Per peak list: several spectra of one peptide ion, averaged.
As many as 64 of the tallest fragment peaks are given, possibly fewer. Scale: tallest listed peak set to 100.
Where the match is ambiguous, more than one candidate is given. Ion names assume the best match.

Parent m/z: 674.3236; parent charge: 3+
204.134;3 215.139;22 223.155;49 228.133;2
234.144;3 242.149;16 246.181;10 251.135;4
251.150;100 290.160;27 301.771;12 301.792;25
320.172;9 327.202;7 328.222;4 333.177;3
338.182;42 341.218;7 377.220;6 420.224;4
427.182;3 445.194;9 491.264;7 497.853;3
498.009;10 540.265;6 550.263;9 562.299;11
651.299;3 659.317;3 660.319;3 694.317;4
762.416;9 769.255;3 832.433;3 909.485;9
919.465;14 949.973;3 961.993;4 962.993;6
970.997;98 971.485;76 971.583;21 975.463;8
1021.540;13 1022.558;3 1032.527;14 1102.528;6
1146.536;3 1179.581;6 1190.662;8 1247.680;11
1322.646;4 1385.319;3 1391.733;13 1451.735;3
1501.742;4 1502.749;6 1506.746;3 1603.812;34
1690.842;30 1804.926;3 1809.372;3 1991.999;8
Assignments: 246.181 is y2; 377.220 is y3; 491.264 is y4; 562.299 is y5; 762.416 is y7; 909.485 is y8; 1190.662 is y11; 1247.680 is y12; 251.150 is b2; 338.182 is b3; 550.263 is b5; 320.172 is b3-H2O; 223.155 is a2
Best candidate: HLSPDGS[+79.9663]GPALFSLANMVK
Conf.: 90%
Alternative assignments: HLSPDGSGPALFS[+79.9663]LANMVK (confidence 5%)
Localization is not certain.
PTMs: phosphorylation on S7
Chemical formula: C86H138N23O29PS
Calculated mass: 2019.9489 Da
Bond coverage: 11 of 18

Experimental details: Sampled organism(s): Escherichia coli. Fragmentation type: HCD.